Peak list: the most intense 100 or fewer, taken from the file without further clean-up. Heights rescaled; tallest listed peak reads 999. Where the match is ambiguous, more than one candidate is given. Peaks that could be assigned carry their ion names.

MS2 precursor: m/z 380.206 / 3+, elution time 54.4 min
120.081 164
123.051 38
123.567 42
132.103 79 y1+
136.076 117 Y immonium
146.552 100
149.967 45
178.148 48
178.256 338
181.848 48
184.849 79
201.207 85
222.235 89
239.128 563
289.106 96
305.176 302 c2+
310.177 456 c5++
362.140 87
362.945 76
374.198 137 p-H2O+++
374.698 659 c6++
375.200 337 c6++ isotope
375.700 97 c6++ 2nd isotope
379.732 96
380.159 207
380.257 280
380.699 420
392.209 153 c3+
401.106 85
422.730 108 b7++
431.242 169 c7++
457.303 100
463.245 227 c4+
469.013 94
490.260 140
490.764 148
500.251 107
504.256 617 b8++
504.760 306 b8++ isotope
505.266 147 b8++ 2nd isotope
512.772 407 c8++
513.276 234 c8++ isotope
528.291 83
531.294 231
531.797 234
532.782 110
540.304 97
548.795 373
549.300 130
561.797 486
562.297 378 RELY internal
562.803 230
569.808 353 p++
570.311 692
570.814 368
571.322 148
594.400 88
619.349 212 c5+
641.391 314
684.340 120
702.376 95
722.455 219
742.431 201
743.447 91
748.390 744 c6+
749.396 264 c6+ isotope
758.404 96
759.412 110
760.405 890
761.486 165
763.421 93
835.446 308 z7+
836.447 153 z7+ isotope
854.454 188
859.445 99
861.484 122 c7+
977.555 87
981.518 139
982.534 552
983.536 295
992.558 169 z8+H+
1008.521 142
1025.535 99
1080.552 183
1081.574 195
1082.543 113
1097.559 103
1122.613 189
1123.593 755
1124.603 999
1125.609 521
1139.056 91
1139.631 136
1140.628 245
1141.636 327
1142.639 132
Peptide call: MRSARELYL (99%)
PTMs: none
Formula: C49H83N15O14S
Intensity explained: 33%
Backbone bonds with an ion: 7 of 8
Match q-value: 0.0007
From protein: Immediate early response gene 2 protein (IER2, Q9BTL4)
Observed mass: 1137.596 Da
Residues whose order the peaks leave open: M1-R2

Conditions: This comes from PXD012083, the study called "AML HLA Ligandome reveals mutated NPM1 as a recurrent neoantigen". Derived from Homo sapiens. The sample: clinical group: acute myeloid leukemia; extract: HLA-bound peptides (immunoprecipitation). There was no protease digestion in this experiment. Note that fragmentation was by EThcD.